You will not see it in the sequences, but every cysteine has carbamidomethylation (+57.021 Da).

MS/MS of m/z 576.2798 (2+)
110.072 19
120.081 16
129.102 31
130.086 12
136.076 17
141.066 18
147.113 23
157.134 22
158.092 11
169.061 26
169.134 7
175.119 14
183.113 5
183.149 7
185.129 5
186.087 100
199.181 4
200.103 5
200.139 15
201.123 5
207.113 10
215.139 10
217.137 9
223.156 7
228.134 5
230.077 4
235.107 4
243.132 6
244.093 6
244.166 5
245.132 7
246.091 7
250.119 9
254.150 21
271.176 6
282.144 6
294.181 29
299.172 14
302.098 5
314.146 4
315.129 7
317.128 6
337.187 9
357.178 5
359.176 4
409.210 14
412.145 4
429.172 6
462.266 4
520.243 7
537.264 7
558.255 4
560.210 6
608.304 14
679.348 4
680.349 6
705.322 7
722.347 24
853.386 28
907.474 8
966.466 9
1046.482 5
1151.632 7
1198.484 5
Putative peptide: ANIMNAQDFK
Assignment confidence: 99%
Not ruled out: none
Calculated monoisotopic mass: 1150.5441 Da
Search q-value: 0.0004
Precursor neutral mass: 1150.545 Da
Peak labels:
mz,ion
120.081,immonium F
129.102,y1-H2O
130.086,y1-NH3
147.113,y1
158.092,a2
169.061,b2-NH3
186.087,b2
200.103,int(AQ)
200.139,int(NI-CO)
217.137,int(IM-CO)
228.134,int(NI)
244.093,int(QD)
245.132,int(IM)
246.091,int(MN)
271.176,a3
282.144,b3-NH3
294.181,y2
299.172,b3
314.146,int(NAQ)
315.129,int(AQD)
317.128,int(MNA)
359.176,int(NIM)
409.210,y3
429.172,int(NAQD)
520.243,y4-NH3
537.264,y4
608.304,y5
705.322,y6-NH3
722.347,y6
853.386,y7
966.466,y8

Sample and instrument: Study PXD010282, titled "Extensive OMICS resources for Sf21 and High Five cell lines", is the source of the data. The study's record names Spodoptera frugiperda and Trichoplusia ni. Recorded for this sample: strain: Sf21; material: cells; extract: tryptic peptides, high pH reversed-phase prefractionated; method: MaxQuant Andromeda peak list, HCD FTMS. Proteolysis: trypsin. Peaks come from MaxQuant's processed lists, in which most multiply charged fragments are given as 1+.